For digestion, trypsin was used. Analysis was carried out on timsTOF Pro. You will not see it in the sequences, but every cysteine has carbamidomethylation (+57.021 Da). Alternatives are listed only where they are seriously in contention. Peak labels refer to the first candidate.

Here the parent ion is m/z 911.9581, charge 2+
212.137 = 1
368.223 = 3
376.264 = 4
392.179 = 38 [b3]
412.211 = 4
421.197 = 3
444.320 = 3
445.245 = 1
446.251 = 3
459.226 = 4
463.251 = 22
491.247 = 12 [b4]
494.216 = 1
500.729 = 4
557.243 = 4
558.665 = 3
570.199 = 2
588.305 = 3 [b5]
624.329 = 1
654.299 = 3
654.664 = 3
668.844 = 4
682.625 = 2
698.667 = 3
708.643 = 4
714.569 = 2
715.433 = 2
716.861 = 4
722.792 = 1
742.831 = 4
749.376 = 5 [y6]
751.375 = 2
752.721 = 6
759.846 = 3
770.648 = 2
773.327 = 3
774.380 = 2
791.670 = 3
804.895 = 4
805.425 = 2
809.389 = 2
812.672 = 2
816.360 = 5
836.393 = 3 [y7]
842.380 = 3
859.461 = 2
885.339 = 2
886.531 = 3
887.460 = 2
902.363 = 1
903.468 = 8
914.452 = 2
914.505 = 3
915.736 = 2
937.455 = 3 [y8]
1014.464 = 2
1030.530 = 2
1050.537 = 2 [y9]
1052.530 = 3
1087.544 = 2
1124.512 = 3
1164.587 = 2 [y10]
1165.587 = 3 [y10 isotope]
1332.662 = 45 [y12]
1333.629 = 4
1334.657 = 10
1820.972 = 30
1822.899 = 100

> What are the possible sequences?
LDYVPANITSEEDTKK (prob. 99%)

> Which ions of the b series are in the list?
b3, b4 and b5.